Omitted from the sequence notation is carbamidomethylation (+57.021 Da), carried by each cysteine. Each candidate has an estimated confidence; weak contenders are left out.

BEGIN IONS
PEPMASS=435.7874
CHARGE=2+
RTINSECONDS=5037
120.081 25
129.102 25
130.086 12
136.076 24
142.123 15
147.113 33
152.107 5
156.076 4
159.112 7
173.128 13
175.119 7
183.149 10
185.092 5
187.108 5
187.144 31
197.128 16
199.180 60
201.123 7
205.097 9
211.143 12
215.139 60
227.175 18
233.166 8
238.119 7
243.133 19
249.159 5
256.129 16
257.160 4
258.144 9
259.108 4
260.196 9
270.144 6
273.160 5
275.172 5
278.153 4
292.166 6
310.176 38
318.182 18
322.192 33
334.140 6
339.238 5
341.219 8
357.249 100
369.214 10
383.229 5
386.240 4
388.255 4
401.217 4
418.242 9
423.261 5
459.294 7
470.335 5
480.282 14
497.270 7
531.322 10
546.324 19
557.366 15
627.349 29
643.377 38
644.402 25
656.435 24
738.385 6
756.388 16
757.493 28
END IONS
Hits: {"ITVSIPLK": 0.50, "LTVSLPLK": 0.50}
Measured neutral mass: 869.560 Da
What each peak is for the first candidate: y_1-18 (129.102) | y_1-17 (130.086) | y_1 (147.113) | a_2 (187.144) | b_2-18 (197.128) | b_2 (215.139) | y_2 (260.196) | y_3-18 (339.238) | y_3 (357.249) | b_4-18 (383.229) | y_4 (470.335) | y_5 (557.366) | y_6 (656.435)
Probably mixed in: LEFGLYK (2+, m/z 435.24): b_2 (243.133) | y_2 (310.176) | y_3 (423.261) | y_4 (480.282) | y_5 (627.349) | y_6 (756.388)

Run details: Proteins were cut into peptides with trypsin. Instrument used: Q Exactive. Fragmentation used: HCD.